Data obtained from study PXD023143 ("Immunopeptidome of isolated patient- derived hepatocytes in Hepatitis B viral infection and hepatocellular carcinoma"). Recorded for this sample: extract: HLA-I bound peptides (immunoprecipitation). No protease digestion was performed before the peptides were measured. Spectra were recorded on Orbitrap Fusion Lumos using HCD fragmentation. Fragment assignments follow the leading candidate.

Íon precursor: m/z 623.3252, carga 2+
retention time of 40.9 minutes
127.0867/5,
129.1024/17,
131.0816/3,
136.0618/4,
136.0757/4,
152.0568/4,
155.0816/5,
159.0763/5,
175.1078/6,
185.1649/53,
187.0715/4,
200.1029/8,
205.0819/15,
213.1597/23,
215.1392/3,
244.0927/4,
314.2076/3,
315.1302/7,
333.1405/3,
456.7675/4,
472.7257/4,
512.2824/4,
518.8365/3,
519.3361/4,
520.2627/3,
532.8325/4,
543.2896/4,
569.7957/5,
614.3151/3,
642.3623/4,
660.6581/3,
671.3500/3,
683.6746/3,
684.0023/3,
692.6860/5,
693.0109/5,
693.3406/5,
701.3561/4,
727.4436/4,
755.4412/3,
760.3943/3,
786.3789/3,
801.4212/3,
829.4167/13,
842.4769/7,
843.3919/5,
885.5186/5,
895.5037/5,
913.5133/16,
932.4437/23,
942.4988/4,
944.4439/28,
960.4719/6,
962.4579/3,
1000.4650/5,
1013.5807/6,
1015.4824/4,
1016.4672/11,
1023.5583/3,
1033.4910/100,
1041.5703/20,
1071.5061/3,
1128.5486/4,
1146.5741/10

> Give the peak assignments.
ion	m/z
y(2)	205.0819
y(3)	333.1405
y(7)	760.3943
y(9)	932.4437
y(10)	1033.4910
y(11)	1146.5741
b(2)	213.1597
b(3)	314.2076
b(6)	642.3623
b(7)	755.4412
b(8)	842.4769
b(9)	913.5133
b(10)	1041.5703
y(2)-18	187.0715
y(3)-18	315.1302
y(10)-18	1015.4824
y(10)-17	1016.4672
b(9)-18	895.5037
b(10)-18	1023.5583
b(10)-18^2	512.2824
b(11)-18^2	569.7957
a(2)	185.1649
a(7)	727.4436
a(9)	885.5186
a(10)	1013.5807
precursor-18^2	614.3151
TG-28 internal	131.0816
TG internal	159.0763
AQ internal	200.1029
LT internal	215.1392
QD internal	244.0927

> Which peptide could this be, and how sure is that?
* VLTGDRISAQDA (99%)

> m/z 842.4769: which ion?
At m/z 842.4769 the ion is b(8), which denotes the first 8 residues (VLTGDRIS), charge 1+.

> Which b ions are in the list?
b2, b3, b6, b7, b8, b9 and b10.